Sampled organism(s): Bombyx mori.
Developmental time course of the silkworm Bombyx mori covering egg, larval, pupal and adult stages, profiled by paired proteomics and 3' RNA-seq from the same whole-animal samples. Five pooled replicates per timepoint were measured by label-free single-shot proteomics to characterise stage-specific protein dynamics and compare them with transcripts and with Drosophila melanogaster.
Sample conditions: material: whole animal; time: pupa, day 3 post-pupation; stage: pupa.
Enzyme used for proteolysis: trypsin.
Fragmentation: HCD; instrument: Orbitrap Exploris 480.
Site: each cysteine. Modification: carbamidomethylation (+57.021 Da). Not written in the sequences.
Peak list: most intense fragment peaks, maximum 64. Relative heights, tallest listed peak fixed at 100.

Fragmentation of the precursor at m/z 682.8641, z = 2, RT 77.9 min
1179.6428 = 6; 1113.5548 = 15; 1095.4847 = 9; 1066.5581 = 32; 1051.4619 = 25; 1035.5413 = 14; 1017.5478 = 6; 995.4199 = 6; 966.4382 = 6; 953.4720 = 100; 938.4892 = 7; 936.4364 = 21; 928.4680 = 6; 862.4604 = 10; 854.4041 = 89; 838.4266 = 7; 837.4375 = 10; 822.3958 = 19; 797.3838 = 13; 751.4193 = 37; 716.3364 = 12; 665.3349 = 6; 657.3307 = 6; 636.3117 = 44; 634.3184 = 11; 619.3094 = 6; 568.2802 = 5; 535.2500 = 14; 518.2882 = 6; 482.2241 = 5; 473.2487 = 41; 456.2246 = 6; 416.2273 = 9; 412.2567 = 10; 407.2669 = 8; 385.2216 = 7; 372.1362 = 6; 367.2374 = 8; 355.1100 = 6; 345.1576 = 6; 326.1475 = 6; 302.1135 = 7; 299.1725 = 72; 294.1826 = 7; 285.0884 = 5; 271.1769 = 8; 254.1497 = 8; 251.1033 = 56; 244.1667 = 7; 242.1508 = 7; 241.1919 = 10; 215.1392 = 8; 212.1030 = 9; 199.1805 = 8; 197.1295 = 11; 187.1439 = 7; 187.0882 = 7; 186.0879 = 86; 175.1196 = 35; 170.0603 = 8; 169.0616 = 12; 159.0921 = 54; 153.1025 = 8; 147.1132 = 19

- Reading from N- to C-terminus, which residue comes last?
  Arginine, symbol R.

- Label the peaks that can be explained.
  175.1196,y1 +R
535.2500,y5
634.3184,y6 +V
797.3838,y7 +Y
854.4041,y8 +G
953.4720,y9 +V
1066.5581,y10 +I
1179.6428,y11 +L
186.0879,b2 +AN
299.1725,b3 +L
412.2567,b4 +I
169.0616,b2-NH3
271.1769,a3

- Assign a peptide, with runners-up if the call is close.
  ANLIVGYVSTGDR
How sure: very high
Alternative assignments: nothing close

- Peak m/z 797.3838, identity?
  m/z 797.3838 corresponds to y7, i.e. the last 7 residues (YVSTGDR), charge 1+.